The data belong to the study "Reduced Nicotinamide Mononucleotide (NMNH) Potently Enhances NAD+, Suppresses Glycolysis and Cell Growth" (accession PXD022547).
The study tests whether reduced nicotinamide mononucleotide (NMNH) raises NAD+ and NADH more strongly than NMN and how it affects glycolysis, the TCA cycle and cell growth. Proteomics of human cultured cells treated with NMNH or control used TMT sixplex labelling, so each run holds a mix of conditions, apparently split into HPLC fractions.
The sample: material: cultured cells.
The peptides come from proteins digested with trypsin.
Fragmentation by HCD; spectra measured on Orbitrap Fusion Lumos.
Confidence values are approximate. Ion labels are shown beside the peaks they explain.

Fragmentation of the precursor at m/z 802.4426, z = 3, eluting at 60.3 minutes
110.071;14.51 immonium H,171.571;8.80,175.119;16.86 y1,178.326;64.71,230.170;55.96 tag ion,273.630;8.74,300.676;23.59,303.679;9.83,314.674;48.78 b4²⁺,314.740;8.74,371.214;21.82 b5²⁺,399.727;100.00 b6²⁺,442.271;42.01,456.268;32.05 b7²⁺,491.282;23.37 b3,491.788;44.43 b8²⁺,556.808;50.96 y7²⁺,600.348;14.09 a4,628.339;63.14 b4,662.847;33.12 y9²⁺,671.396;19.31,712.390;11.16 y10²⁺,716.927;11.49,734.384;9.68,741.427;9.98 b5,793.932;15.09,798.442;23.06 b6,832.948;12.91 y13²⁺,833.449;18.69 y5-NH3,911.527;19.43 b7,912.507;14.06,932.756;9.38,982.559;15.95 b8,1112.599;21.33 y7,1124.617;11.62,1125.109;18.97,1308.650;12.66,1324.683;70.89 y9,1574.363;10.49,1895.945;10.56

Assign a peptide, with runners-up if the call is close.
[TMT6plex]-GFGHIGIAVPDVYSAC[Carbamidomethyl]K[TMT6plex]R
Estimated probability: 0.99